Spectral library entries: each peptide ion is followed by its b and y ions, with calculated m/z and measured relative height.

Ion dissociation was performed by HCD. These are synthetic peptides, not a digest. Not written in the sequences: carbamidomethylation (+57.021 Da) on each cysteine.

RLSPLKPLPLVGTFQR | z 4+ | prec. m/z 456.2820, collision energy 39
175.119 (24) y1
225.627 (2) y3²⁺
270.192 (4) b2
303.178 (17) y2
357.224 (17) b3
396.758 (19) b7²⁺
450.246 (30) y3
453.300 (100) b8²⁺
501.827 (5) b9²⁺
551.294 (14) y4
558.369 (7) b10²⁺
567.361 (36) b5
608.315 (88) y5
636.414 (1) b12²⁺
695.456 (47) b6
707.383 (20) y6
792.509 (3) b7
820.468 (2) y7
905.593 (12) b8

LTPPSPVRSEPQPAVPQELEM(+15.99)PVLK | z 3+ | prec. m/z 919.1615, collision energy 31
147.113 (5) y1
215.139 (10) b2
260.197 (13) y2
456.318 (32) y4
600.321 (82) y10²⁺
603.353 (13) y5
649.855 (6) y11²⁺
729.391 (3) b14²⁺
732.396 (10) y6
733.900 (5) y13²⁺
778.925 (2) b15²⁺
845.480 (11) y7
974.523 (19) y8
1064.573 (6) b10
1102.581 (5) y9
1130.604 (5) y20²⁺
1174.120 (3) y21²⁺
1199.634 (100) y10
1222.646 (11) y22²⁺
1271.173 (6) y23²⁺
1289.685 (11) b12
1298.702 (6) y11
1369.740 (2) y12
1457.775 (5) b14
1556.843 (15) b15

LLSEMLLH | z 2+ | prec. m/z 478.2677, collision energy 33
156.077 (100) y1
227.175 (32) b2
269.161 (57) y2
314.207 (4) b3
382.245 (13) y3
513.285 (15) y4
574.291 (16) b5
642.328 (11) y5
729.360 (90) y6
842.444 (26) y7

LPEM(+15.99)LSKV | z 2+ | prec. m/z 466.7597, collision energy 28
118.086 (10) y1
211.144 (6) b2
246.181 (4) y2
333.213 (3) y3
340.187 (2) b3
408.220 (2) b7²⁺
410.218 (100) y7²⁺
446.297 (3) y4
487.222 (6) b4
593.333 (4) y5
600.306 (2) b5
687.338 (6) b6
722.375 (16) y6
815.433 (5) b7
819.428 (26) y7

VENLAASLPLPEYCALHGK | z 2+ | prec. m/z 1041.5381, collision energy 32
229.118 (10) b2
341.193 (11) y3
343.161 (32) b3
456.245 (7) b4
525.314 (5) y5
527.282 (9) b5
598.320 (6) b6
685.352 (17) b7
848.408 (8) y7
1074.504 (40) y9
1187.588 (5) y10
1284.641 (100) y11
1397.731 (11) b13
1484.757 (14) y13
1555.794 (12) y14
1626.831 (9) y15

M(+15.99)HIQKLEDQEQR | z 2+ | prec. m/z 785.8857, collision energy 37
175.119 (30) y1
285.102 (100) b2
303.178 (44) y2
398.186 (34) b3
560.279 (75) y4
675.306 (27) y5
712.368 (15) y11²⁺
804.348 (36) y6
917.432 (53) y7
1045.527 (55) y8
1173.586 (81) y9
1286.670 (69) y10
1423.729 (10) y11

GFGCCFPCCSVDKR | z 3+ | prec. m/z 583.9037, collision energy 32
152.111 (2) y2²⁺
175.119 (15) y1
205.097 (35) b2
262.119 (7) b3
302.674 (1) y5²⁺
303.214 (69) y2
382.690 (2) y6²⁺
418.241 (9) y3
422.149 (2) b4
462.705 (11) y7²⁺
511.231 (96) y8²⁺
517.309 (6) y4
582.180 (1) b5
584.766 (34) y9²⁺
604.341 (17) y5
664.781 (30) y10²⁺
729.248 (2) b6
744.796 (13) y11²⁺
764.372 (21) y6
773.307 (50) y12²⁺
924.403 (17) y7
1021.455 (100) y8
1168.524 (11) y9
1328.554 (5) y10

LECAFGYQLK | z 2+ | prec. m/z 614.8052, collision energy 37
147.113 (68) y1
243.134 (82) b2
260.197 (68) y2
388.255 (51) y3
403.165 (40) b3
474.202 (5) b4
551.319 (26) y4
608.340 (96) y5
755.409 (100) y6
826.446 (51) y7
986.476 (53) y8